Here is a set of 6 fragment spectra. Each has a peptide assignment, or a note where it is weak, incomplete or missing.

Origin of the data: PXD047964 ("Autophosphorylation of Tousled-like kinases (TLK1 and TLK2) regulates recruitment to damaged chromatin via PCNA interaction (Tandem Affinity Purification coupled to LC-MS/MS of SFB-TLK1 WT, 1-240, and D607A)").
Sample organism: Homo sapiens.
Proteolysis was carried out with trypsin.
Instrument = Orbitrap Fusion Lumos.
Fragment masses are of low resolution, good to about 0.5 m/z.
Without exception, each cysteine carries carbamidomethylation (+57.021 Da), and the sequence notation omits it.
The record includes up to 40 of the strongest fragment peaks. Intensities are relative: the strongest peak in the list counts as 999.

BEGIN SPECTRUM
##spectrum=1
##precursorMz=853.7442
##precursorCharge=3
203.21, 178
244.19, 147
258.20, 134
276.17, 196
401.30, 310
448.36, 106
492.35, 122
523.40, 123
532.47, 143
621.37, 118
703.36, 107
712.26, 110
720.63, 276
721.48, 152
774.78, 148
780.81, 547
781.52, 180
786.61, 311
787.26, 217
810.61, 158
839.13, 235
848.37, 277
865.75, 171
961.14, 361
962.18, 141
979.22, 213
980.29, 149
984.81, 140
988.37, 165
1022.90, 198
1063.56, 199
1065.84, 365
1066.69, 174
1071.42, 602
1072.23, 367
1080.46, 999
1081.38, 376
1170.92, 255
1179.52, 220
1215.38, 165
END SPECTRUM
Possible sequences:
- SPQNSHSHSTPSSSVRPNSPSPTAL (0.75)
What each peak is:
y2: 203.21
y4: 401.30
b10++: 532.47
b21+++: 720.63
y8: 786.61
b16++: 839.13
b19-H2O++: 979.22
b19++: 988.37
b10: 1063.56
b21-H2O++ or b21-NH3++: 1071.42
b21++: 1080.46

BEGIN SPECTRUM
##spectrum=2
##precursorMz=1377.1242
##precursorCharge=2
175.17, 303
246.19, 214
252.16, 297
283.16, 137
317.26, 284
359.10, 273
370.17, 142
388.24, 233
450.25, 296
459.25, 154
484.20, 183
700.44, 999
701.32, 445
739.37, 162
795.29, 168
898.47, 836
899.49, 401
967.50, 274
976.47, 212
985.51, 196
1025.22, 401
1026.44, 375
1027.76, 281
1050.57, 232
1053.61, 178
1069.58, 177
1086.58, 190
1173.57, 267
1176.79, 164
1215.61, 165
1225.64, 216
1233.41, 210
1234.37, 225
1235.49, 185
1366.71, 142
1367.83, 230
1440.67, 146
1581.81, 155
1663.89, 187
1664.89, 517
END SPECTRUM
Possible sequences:
- SSSGSLEGPPSWS[Phospho]QLSTSPTPGSAAAAR (0.40)
- SSSGSLEGPPSWSQLS[Phospho]TSPTPGSAAAAR (0.35)
- SSSGSLEGPPS[Phospho]WSQLSTSPTPGSAAAAR (0.15)
These differ only in where the modification sits.
What each peak is, taking the likeliest candidate:
y1: 175.17
y2: 246.19
y3: 317.26
y4-H2O: 370.17
y4: 388.24
y5: 459.25
y8: 700.44
y8 13C: 701.32
y10: 898.47
y11-H2O or y19-H2O++: 967.50
y19++: 976.47
y11: 985.51
y20++: 1025.22
y21++: 1053.61
y12-NH3: 1069.58
y12: 1086.58
y13: 1173.57
y16: 1581.81

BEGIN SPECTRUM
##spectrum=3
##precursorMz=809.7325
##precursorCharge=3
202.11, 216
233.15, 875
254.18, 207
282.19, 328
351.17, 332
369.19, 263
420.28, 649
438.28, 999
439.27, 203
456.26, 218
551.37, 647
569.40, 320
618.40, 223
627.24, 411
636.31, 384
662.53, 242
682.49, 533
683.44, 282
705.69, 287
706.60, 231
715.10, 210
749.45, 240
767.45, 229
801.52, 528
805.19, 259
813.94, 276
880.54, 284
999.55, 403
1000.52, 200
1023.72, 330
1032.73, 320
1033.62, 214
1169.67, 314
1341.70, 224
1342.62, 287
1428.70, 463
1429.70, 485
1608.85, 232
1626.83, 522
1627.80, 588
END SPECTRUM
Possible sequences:
- SNSSGNLHMAGLTASPTPPSSSIIT (0.90)
Precursor error: +0.4 ppm
What each peak is:
b2: 202.11
y2: 233.15
b14-H2O++: 662.53
b15++: 715.10
y8: 801.52
b17-H2O++: 805.19
b17++: 813.94
y10: 999.55
y10 13C: 1000.52
b22-H2O++: 1032.73
b12: 1169.67
b14: 1341.70
b15: 1428.70
b15 13C: 1429.70
b17-H2O: 1608.85
b17: 1626.83
b17 13C: 1627.80

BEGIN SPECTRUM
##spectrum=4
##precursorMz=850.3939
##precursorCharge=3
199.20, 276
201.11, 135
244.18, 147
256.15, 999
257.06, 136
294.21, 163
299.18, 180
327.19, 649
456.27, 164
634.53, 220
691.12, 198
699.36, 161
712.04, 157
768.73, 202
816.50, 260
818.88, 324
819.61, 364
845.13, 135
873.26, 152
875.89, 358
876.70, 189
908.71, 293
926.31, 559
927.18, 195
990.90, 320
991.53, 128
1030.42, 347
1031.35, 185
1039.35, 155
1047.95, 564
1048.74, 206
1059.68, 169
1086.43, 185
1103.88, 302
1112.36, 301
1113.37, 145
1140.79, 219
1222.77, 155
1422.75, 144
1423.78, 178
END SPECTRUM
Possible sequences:
- TN[Ammonia-loss]GAENETLTLAEYHEQEEIFK (0.70)
What each peak is:
b2: 199.20
b3: 256.15
y2: 294.21
a4: 299.18
b4: 327.19
b5: 456.27
b7: 699.36
y11++: 712.04
y12++: 768.73
y13++: 818.88
y14++: 875.89
y15++: 926.31
y16++: 990.90
y17++: 1047.95
y8: 1059.68
y18++: 1112.36
y9: 1222.77
y11: 1422.75

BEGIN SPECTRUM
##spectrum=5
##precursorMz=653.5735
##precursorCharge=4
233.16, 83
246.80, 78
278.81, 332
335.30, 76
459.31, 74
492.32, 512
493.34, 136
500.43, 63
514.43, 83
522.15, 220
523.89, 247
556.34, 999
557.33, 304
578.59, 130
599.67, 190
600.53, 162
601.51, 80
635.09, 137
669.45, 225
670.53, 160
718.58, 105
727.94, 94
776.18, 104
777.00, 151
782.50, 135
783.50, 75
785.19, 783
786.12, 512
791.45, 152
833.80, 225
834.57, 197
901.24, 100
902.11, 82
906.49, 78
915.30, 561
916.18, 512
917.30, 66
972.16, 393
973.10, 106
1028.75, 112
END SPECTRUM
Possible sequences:
- KEDRFDVHQLAN[Deamidated]DPYLLPHM[Oxidation]R (0.75)
- KEDRFDVHQ[Deamidated]LANDPYLLPHM[Oxidation]R (0.20)
These differ only in where the modification sits.
What each peak is, taking the likeliest candidate:
y4++: 278.81
y5++: 335.30
y3: 459.31
b8++: 514.43
y8++: 522.15
y4: 556.34
y4 13C: 557.33
b9++: 578.59
b10++: 635.09
y5: 669.45
b18+++: 718.58
b12++: 727.94
y6: 782.50
y6 13C: 783.50
b13++: 785.19
b6: 791.45
b14++: 833.80
b15-H2O++: 906.49
b15++: 915.30
b16++: 972.16
b17++: 1028.75

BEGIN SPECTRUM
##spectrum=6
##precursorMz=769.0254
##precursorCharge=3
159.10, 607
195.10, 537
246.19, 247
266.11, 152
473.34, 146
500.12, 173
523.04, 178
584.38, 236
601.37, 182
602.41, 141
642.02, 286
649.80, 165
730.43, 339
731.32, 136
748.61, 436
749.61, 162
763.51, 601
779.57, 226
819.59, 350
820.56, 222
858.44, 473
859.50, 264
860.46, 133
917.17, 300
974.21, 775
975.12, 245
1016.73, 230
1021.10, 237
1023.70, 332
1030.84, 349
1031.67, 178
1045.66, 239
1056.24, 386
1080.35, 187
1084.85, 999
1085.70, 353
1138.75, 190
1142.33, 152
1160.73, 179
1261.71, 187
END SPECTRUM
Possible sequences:
- HGASFTEQWTDGFAFQNLVK and a sodium ion in place of a proton (+21.982 Da), position not fixed by the fragments (0.90)
What each peak is:
Imm-W: 159.10
b2: 195.10
y2: 246.19
b3: 266.11
y4: 473.34
b9++: 523.04
y5-NH3 or b6-NH3: 584.38
b6: 601.37
b11++: 642.02
b7: 730.43
b7 13C: 731.32
y6: 748.61
y6 13C: 749.61
p-H2O+++: 763.51
b14++ or y13-H2O++: 779.57
y7: 819.59
y7 13C: 820.56
b8: 858.44
b8 13C: 859.50
b16++: 917.17
b17++: 974.21
y9: 1023.70
b18++: 1030.84
y18++: 1056.24
b19++: 1080.35
y19++: 1084.85
y10: 1160.73
y11: 1261.71